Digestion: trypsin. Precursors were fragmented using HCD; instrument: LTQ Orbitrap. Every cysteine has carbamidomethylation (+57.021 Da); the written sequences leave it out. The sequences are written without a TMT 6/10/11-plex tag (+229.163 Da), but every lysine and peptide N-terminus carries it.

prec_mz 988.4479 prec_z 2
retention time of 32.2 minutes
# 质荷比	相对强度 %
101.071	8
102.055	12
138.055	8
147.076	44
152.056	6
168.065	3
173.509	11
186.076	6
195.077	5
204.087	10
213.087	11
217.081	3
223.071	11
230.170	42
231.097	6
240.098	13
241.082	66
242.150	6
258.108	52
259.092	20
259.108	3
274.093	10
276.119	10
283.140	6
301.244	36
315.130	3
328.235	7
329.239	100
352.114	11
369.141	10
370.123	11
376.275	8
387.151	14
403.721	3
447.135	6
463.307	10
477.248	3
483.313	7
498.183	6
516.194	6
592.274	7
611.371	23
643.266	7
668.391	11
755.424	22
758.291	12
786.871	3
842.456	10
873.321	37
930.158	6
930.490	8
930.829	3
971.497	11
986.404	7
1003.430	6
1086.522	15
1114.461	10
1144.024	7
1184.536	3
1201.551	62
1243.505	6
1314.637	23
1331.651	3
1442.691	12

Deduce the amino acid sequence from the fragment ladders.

The precursor's neutral mass is 1974.881 Da, given m/z 988.4479 and charge 2+.

Stepping through the b ions from the N-terminus, beginning from a proton (1.007):
b1 329.239: +328.232 = V with the terminal +229.16
b3 483.313: +154.074 = a gap (could be G + P, in either order)
b4 611.371: +128.058 = Q
b5 668.391: +57.020 = G
b6 755.424: +87.033 = S
b7 842.456: +87.032 = S
b8 971.497: +129.041 = E
b9 1086.522: +115.025 = D
b10 1201.551: +115.029 = D
b11 1314.637: +113.086 = L/I
b12 1442.691: +128.054 = Q
Last b ion to MH+ minus water: 515.19 = a stretch that the mass alone does not identify

Reading, N- to C-terminus: V<154.074>QGSSEDDLQ<515.19> (unresolved stretches are given as masses). L = Leu or Ile.

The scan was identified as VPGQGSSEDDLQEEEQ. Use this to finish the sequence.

154.074: PG, 154.074 by calculation
515.19: EEEQ, 515.186 by calculation
Total: 1974.886 Da calculated, 1974.881 Da from the precursor.

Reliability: confident, 99%
Peak annotations: y1 = 147.08, y2 = 276.12, b1 = 329.24, b3 = 483.31, b4 = 611.37, b5 = 668.39, b6 = 755.42, b7 = 842.46, b8 = 971.50, b9 = 1086.52, b10 = 1201.55, b11 = 1314.64, b12 = 1442.69, y2-H2O = 258.11, y2-NH3 = 259.09, y3-H2O = 387.15, y4-H2O = 516.19, b10-NH3 = 1184.54, a1 = 301.24, internal-SE = 217.08, internal-LQ = 242.15, internal-PGQ = 283.14, internal-SEDD = 447.14, immonium Q = 101.07, immonium E = 102.06, tag ion = 230.17